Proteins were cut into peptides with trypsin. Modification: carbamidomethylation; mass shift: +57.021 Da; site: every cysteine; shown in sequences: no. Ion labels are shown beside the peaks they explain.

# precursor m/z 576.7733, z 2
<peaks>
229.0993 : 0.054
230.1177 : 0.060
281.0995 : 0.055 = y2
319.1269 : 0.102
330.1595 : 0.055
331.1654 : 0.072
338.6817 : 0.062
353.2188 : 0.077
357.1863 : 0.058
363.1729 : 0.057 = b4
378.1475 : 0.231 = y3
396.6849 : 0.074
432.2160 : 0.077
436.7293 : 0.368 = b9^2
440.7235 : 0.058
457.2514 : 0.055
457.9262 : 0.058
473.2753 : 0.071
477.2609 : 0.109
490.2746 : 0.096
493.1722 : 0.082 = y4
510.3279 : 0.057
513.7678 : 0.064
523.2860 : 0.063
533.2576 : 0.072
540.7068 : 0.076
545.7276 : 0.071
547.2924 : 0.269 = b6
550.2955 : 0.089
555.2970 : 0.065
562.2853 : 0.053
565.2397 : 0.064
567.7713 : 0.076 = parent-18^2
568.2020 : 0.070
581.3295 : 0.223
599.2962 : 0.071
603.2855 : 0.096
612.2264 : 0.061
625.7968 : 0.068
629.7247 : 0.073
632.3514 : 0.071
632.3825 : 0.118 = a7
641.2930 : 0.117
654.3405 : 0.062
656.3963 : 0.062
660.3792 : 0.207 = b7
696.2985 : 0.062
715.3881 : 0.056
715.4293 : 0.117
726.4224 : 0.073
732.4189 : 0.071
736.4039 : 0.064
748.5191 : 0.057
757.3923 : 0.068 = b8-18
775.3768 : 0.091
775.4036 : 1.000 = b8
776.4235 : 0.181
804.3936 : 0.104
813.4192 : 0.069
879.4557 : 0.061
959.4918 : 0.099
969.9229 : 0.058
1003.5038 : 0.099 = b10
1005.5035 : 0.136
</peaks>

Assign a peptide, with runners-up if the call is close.
GHPALALDPMM [0.99]

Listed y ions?
y2, y3 and y4.

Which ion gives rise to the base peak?
Identity of m/z 775.4036: b8 - the first 8 residues (GHPALALD), charge 1+.